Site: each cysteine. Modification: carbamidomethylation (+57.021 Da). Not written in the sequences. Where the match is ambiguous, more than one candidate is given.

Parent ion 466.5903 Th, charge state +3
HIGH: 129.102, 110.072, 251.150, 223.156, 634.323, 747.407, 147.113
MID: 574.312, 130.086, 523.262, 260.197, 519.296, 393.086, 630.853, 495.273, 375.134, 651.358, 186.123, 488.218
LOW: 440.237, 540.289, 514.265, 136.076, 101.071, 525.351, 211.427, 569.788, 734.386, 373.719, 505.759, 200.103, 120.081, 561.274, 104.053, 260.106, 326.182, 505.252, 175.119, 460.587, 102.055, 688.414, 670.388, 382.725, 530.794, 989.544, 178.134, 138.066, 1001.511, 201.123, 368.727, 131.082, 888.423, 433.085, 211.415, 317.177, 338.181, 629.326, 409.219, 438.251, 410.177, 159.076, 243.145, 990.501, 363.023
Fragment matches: 147.113 -> y1; 260.197 -> y2; 519.296 -> y4; 634.323 -> y5; 747.407 -> y6; 438.251 -> y7 2+; 989.544 -> y9; 495.273 -> y9 2+; 530.794 -> y10 2+; 574.312 -> y11 2+; 630.853 -> y12 2+; 251.150 -> b2; 338.181 -> b3; 409.219 -> b4; 523.262 -> b6; 651.358 -> b7; 326.182 -> b7 2+; 382.725 -> b8 2+; 440.237 -> b9 2+; 505.759 -> b10 2+; 569.788 -> b11 2+; 129.102 -> y1-H2O; 130.086 -> y1-NH3; 505.252 -> b6-H2O; 317.177 -> b7-H2O 2+; 373.719 -> b8-H2O 2+; 561.274 -> b11-NH3 2+; 223.156 -> a2; 460.587 -> parent-H2O 3+; 131.082 -> int. SA-CO; 159.076 -> int. SA; 186.123 -> int. GK; 201.123 -> int. LS; 243.145 -> int. GGK; 260.106 -> int. MQ; 375.134 -> int. DMQ; 488.218 -> int. LDMQ; 101.071 -> imm. Q; 104.053 -> imm. M; 110.072 -> imm. H
Possible identities:
* HLSAGGKLDMQIK | near certain
Modifications: none
Elemental formula: C60H104N18O18S
Calculated mass: 1396.7497 Da
Precursor error: -0.4 ppm
Bond coverage: 11 of 12
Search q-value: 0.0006
Species: Cupriavidus necator
Precursor neutral mass: 1396.749 Da
Peptide ends: one end was not made by the enzyme
Residues the ladder does not order: none

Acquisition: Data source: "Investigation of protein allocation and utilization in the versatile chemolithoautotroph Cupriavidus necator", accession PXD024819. This one is from Cupriavidus necator H16. Sample details: strain: H16 (DSM 428); genome: GCA_000009285.2; material: whole cells; setting: chemostat steady state; medium: minimal medium, ammonium limitation (fructose carbon source); dilution rate: 0.20 per hour. Enzymatic digestion was performed using trypsin. Instrument: Q Exactive HF; fragmentation: HCD.